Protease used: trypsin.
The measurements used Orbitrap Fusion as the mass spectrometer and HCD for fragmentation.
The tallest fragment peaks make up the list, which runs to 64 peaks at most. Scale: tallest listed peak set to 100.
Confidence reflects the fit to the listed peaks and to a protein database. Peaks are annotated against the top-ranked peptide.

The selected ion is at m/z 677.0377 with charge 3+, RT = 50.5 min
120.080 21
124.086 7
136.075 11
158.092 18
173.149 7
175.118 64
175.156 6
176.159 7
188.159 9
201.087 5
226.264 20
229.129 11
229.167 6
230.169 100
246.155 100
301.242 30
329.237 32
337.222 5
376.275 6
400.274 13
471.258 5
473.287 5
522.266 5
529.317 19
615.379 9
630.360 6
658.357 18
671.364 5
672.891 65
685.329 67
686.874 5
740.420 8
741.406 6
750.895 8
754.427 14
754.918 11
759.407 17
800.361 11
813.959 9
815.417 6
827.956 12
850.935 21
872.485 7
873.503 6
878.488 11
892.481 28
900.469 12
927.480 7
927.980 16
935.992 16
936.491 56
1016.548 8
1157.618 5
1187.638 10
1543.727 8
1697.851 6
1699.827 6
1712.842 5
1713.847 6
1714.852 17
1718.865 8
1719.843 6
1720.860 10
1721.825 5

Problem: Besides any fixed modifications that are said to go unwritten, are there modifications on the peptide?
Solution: Yes, the peptide is modified: a TMT 6/10/11-plex tag on the N-terminus and a TMT 6/10/11-plex tag on K7.

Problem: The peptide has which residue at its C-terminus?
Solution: R = arginine.

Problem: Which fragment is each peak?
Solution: [(175.118, "y1 +R"), (246.155, "y2 +A"), (522.266, "y4 +FE"), (685.329, "y5 +Y"), (800.361, "y6 +D"), (1157.618, "y7 +K[TMT6plex]"), (750.895, "y10^2 +ETI"), (815.417, "y11^2 +E"), (850.935, "y12^2 +A"), (329.237, "b1 +[TMT6plex]-V"), (400.274, "b2 +A"), (529.317, "b3 +E"), (658.357, "b4 +E"), (759.407, "b5 +T"), (872.485, "b6 +I"), (615.379, "b7^2 +K[TMT6plex]"), (672.891, "b8^2 +D"), (754.427, "b9^2 +Y"), (827.956, "b10^2 +F"), (892.481, "b11^2 +E"), (158.092, "y1-17"), (229.129, "y2-17"), (301.242, "a1"), (630.360, "a4"), (671.364, "p-17^3"), (201.087, "AE internal"), (473.287, "K[TMT6plex]D internal"), (120.080, "imm. F"), (136.075, "imm. Y"), (230.169, "whole tag")]

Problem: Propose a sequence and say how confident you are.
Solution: [TMT6plex]-VAEETIK[TMT6plex]DYFEAR, probability 0.99

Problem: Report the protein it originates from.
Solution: M-phase phosphoprotein 8 (MPHOSPH8, Q99549), residues 729 to 741.

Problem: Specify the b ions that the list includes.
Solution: b1, b2, b3, b4, b5, b6, b7, b8, b9, b10 and b11.

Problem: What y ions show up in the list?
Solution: y1, y2, y4, y5, y6, y7, y10, y11 and y12.